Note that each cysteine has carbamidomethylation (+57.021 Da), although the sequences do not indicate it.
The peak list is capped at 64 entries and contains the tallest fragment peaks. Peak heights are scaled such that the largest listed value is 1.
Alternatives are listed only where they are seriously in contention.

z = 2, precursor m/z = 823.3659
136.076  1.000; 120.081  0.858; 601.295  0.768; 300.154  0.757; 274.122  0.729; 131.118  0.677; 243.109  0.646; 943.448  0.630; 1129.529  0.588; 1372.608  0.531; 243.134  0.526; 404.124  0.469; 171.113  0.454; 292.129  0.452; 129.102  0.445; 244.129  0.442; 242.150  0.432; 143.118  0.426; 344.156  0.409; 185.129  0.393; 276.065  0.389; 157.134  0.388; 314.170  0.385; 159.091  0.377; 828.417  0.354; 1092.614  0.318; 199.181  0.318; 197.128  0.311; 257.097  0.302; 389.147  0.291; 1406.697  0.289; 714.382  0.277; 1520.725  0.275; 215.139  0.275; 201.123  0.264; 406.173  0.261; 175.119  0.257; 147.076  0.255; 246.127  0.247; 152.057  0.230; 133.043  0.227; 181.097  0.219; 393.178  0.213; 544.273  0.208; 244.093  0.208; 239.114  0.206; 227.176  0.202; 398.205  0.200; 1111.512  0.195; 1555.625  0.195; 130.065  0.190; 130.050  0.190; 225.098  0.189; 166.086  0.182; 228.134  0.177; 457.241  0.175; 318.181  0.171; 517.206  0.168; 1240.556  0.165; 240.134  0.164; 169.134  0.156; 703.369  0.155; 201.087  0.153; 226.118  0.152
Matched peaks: y2+ +HS 243.109; y3+ +T 344.156; y4+ +L 457.241; y5+ +S 544.273; y6+ +G 601.295; y7+ +L 714.382; y8+ +N 828.417; y9+ +D 943.448; y10+ +W 1129.529; y12+ +DQ 1372.608; b2+ +IC 274.122; b3+ +D 389.147; b4+ +Q 517.206; y2-H2O+ 225.098; y10-H2O+ 1111.512; y11-NH3+ 1240.556; a2+ 246.127; CDQ internal 404.124; imm C(cam) 133.043; imm W 159.091
Top hit: ICDQWDNLGSLTHS
Est. probability: 0.99
PTMs: only the fixed ones
Calculated mass: 1644.7202 Da
Precursor error: -1.8 ppm
Explained intensity: 34%
Bond coverage: 11 of 13
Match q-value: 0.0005
Source protein: Alpha-actinin-4 (Actn4, P57780)
Species: Mus musculus
Specificity: one end was not made by the enzyme
Residues whose order the peaks leave open: I1-C2, H13-S14

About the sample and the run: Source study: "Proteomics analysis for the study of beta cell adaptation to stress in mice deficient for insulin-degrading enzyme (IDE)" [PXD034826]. The sample was taken from Mus musculus. The sample: strain: NOD; material: pancreatic islets. The peptides come from proteins digested with trypsin. The peptides were measured on timsTOF. Processing: isotope clusters collapsed and converted to charge 1; other peaks left as measured.